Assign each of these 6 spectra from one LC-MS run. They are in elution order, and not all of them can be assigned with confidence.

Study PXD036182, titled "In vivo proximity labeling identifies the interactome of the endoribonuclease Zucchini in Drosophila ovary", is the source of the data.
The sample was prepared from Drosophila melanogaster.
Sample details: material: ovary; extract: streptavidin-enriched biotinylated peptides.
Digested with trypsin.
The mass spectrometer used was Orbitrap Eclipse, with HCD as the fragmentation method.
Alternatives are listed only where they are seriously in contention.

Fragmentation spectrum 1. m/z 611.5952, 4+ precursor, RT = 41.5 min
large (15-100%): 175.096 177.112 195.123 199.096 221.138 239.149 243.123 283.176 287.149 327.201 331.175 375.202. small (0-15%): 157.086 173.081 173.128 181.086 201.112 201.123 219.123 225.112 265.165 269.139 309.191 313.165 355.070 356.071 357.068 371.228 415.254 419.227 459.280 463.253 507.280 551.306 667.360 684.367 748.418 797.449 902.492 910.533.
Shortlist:
- VTPSRTEIIIMATKTQQVLGEK | 60%
Assignments: 173.128 a2, 201.123 b2, 313.165 b6-NH3^2, 507.280 y9-NH3^2, 667.360 y12^2, 748.418 y20^3, 902.492 y8

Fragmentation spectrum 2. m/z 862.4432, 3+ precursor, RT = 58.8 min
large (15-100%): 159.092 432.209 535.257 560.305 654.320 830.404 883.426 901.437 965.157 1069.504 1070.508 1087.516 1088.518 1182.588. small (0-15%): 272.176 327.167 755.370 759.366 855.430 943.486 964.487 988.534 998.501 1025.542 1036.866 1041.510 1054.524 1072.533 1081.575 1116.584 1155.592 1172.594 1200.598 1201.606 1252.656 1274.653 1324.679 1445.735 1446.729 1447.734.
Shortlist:
- GSLPTVGRAMVVNMTQLASYSQFK | 60%
Assignments: 654.320 y5-H2O, 759.366 y6, 830.404 y7, 943.486 y8, 1054.524 y9-NH3, 1155.592 y21-H2O^2, 1172.594 y10

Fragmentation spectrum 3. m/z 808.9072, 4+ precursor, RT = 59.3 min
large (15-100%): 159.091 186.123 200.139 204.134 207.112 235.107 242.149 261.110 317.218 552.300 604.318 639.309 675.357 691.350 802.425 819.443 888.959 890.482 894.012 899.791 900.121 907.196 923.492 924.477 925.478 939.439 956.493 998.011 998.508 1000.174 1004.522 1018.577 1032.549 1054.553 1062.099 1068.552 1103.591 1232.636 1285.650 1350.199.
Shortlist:
- AYMGLQIDYDLRGDYILEVNAKSPFGQR | 90%
Assignments: 200.139 AK internal, 207.112 a2, 235.107 b2, 242.149 LQ internal, 552.300 y10^2, 604.318 y5, 691.350 y6, 802.425 y7-NH3, 819.443 y7, 890.482 y8, 899.791 y23^3, 900.121 y23^3 isotope, 956.493 y25^3, 1000.174 y26^3, 1004.522 y9, 1103.591 y10, 1232.636 y11

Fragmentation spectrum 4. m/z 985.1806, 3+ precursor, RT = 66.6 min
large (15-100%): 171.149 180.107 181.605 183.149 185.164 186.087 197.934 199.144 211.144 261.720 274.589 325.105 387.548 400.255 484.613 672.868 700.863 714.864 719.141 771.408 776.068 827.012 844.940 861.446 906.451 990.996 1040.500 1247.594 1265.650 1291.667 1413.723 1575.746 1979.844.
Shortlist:
- VISQQSLERSYHIFYQIMSGSVPGVK | 60%
Assignments: 185.164 a2, 400.255 y4, 714.864 b12^2, 771.408 b13^2, 844.940 b14^2, 861.446 y9, 1265.650 y12, 1291.667 b11

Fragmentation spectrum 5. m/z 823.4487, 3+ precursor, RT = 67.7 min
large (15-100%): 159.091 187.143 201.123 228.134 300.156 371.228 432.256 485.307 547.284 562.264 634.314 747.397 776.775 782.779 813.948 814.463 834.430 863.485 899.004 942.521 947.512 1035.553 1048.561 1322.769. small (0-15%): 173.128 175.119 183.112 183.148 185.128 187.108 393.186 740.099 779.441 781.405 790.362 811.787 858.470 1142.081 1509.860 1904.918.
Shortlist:
- LADVWSAVAQGVEVRILVPSC[+57.0215]AK | 90%
Assignments: 159.091 immonium W, 185.128 b2, 201.123 y2-NH3, 300.156 b3, 562.264 y5, 813.948 y15^2, 863.485 y16^2, 899.004 y17^2, 942.521 y18^2, 1035.553 y19^2

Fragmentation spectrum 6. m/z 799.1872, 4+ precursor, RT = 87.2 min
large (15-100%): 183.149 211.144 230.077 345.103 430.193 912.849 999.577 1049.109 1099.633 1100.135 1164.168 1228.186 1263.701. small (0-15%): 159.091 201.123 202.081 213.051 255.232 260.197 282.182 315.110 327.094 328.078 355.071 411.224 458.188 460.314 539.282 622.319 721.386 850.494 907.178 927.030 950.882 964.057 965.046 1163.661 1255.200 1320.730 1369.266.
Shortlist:
- NDDIPIAEQTVAQVLQSAREQLKWSILK | 90%
Assignments: 159.091 immonium W, 183.149 IP-CO internal, 201.123 TV internal, 202.081 a2, 211.144 IP internal, 213.051 b2-NH3, 230.077 b2, 260.197 y2, 282.182 PIA internal, 327.094 b3-H2O, 328.078 b3-NH3, 345.103 b3, 411.224 PIAE internal, 430.193 a4, 458.188 b4, 460.314 y4, 539.282 PIAEQ internal, 850.494 y14^2, 912.849 y24^3, 964.057 y16^2, 999.577 y17^2, 1049.109 y18^2, 1099.633 y19^2, 1100.135 y19^2 isotope, 1163.661 y20^2, 1164.168 y20^2 isotope, 1228.186 y21^2, 1255.200 y22-NH3^2, 1263.701 y22^2